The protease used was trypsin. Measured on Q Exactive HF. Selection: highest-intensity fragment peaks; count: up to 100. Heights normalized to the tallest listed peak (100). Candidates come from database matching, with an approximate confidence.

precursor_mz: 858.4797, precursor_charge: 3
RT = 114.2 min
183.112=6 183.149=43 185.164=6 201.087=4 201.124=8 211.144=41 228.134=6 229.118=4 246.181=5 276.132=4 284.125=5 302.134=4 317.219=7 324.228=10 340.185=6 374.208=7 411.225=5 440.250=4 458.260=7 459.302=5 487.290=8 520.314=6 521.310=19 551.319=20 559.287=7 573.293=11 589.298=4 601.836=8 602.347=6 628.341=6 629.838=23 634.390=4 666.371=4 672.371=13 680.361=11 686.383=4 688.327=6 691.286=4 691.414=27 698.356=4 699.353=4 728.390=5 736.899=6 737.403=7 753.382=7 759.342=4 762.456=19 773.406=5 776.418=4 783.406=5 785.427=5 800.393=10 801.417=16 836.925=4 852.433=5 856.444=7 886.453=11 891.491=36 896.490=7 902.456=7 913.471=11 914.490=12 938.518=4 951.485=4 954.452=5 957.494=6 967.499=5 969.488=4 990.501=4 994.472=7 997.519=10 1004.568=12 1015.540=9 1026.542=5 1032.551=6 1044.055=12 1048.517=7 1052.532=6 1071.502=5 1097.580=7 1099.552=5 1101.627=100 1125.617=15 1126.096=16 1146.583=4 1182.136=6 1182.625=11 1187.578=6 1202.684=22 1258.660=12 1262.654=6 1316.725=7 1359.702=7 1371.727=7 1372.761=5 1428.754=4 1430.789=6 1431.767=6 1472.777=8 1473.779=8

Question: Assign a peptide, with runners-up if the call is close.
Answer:
1. LPLYGQELTKDITPIEAGIGFAVK (good, 95%)

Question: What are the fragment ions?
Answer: 1101.627 y11, 183.149 a2, 211.144 b2, 891.491 y9, 691.414 y7, 629.838 b11 2+, 1202.684 y12, 551.319 y11 2+, 762.456 y8, 521.310 y5, 801.417 b7, 1125.617 y21 2+, 672.371 b6, 914.490 b8, 1004.568 y10, 1258.660 b11, 1044.055 y20 2+, 997.519 b9-H2O, 324.228 b3, 1015.540 b9, 201.124 int DI-CO, 1473.779 b13 isotope, 487.290 b4, 1472.777 b13, 601.836 y12 2+, 317.219 y3, 1371.727 b12, 374.208 int PLY, 737.403 b13 2+ isotope, 896.490 b8-H2O, 559.287 int PLYGQ, 458.260 int LTKD, 1430.789 y14, 228.134 int GIG, 1182.136 y22 2+, 736.899 b13 2+, 340.185 int PIE, 688.327 int PLYGQE, 785.427 b14 2+, 783.406 b7-H2O, 728.390 b13-NH3 2+, 246.181 y2, 411.225 int PIEA, 634.390 y6, 201.087 int EA, 686.383 b12 2+, 776.418 b14-H2O 2+, 229.118 int DI, 276.132 int GFA

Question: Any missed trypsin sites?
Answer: 1 missed, following K10.